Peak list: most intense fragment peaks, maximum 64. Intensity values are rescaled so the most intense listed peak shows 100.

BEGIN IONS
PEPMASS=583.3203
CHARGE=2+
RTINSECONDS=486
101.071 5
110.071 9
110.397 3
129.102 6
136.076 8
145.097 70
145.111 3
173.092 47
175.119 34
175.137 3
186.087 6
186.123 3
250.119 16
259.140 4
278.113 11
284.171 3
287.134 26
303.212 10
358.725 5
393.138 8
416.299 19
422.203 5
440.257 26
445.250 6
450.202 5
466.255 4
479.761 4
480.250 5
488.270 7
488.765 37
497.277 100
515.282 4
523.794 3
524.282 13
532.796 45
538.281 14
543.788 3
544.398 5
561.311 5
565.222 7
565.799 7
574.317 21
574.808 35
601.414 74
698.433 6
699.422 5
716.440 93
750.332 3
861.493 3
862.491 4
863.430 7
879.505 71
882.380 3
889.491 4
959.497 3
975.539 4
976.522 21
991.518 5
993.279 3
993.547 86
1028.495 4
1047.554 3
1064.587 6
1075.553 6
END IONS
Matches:
- TANYDGKLKR	confident
Bonds covered: 9 of 9 | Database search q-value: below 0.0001 | Protein match: Large ribosomal subunit protein uL23 (rplW, B2UMT8) | Observed mass: 1164.626 Da
Labelled peaks:
* 136.08 = Imm-Y
* 145.10 = a2
* 173.09 = b2
* 175.12 = y1
* 186.09 = internal-AN
* 186.12 = internal-GK
* 250.12 = internal-NY-CO
* 259.14 = a3
* 278.11 = internal-NY
* 287.13 = b3
* 303.21 = y2
* 358.73 = y6^2
* 393.14 = internal-NYD
* 416.30 = y3
* 422.20 = a4
* 440.26 = y7^2
* 450.20 = b4
* 488.27 = y8-H2O^2
* 488.77 = y8-NH3^2
* 497.28 = y8^2
* 523.79 = y9-H2O^2
* 524.28 = y9-NH3^2
* 532.80 = y9^2
* 544.40 = y4
* 565.22 = b5
* 574.32 = prec-H2O^2
* 574.81 = prec-NH3^2
* 601.41 = y5
* 698.43 = y6-H2O
* 699.42 = y6-NH3
* 716.44 = y6
* 750.33 = b7
* 861.49 = y7-H2O
* 862.49 = y7-NH3
* 863.43 = b8
* 879.51 = y7
* 975.54 = y8-H2O
* 976.52 = y8-NH3
* 991.52 = b9
* 993.55 = y8
* 1047.55 = y9-NH3
* 1064.59 = y9

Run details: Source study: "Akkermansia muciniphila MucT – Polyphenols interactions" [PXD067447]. In terms of species, the sample is from Akkermansia muciniphila ATCC BAA-835. Proteolysis was carried out with trypsin. Setup: Orbitrap Exploris 480, HCD.